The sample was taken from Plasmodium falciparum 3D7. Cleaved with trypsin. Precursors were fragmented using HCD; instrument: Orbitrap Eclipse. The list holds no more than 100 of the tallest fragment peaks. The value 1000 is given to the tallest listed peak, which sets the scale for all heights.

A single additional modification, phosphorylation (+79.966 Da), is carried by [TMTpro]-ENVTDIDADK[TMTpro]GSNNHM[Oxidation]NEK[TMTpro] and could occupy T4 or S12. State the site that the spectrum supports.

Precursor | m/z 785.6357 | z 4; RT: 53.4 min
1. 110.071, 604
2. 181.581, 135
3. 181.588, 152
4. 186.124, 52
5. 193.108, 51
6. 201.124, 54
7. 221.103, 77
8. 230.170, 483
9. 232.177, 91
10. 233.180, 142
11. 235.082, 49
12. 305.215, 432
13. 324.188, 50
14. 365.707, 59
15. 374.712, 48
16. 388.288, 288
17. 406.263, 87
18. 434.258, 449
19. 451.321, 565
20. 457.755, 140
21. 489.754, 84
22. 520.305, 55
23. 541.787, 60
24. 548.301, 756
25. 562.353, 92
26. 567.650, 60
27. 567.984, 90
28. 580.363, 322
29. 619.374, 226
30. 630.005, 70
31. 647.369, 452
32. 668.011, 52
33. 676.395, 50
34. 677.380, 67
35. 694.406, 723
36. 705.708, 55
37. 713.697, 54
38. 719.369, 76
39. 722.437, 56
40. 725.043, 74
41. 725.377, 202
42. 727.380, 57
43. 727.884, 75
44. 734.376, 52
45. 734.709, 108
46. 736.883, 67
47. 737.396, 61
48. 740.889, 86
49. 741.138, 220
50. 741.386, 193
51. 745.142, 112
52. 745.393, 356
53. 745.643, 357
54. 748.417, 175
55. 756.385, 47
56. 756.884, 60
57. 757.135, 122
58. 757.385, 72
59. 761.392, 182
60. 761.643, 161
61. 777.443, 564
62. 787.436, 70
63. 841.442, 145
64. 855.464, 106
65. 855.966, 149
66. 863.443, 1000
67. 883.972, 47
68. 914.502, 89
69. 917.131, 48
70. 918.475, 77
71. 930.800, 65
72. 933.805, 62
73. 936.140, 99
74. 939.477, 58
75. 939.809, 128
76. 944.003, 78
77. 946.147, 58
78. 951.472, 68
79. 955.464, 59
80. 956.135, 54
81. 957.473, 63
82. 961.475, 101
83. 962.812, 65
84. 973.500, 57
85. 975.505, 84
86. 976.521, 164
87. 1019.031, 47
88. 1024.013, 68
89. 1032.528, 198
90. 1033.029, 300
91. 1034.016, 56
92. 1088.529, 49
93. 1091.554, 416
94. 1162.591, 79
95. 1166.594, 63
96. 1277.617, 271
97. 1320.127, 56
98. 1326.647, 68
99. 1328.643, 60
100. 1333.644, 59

Agreement with b5 at 863.443, b7 at 1091.554 and b9 at 1277.617 is found for S12 but not for T4. Position of the modification: S12. Written out: [TMTpro]-ENVTDIDADK[TMTpro]GS[Phospho]NNHM[Oxidation]NEK[TMTpro].

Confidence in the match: 0.99
Annotation:
- H immonium, 110.071
- internal-VT, 201.124
- tag ion, 305.215
- a1, 406.263
- b1, 434.258
- y1, 451.321
- y5-CH4SO^2, 457.755
- y5^2, 489.754
- a2, 520.305
- b2, 548.301
- y2-H2O, 562.353
- y2, 580.363
- a3, 619.374
- b3, 647.369
- y3-H2O, 676.395
- y3-NH3, 677.380
- y3, 694.406
- b4, 748.417
- y4-CH4SO, 777.443
- y4, 841.442
- b10^2, 855.464
- b10^2+i, 855.966
- b5, 863.443
- b11^2, 883.972
- y5-CH4SO, 914.502
- y5-NH3, 961.475
- b13-H3PO4^2, 975.505
- b6, 976.521
- b14-H3PO4^2, 1032.528
- b14-H3PO4^2+i, 1033.029
- b7, 1091.554
- b8, 1162.591
- b9, 1277.617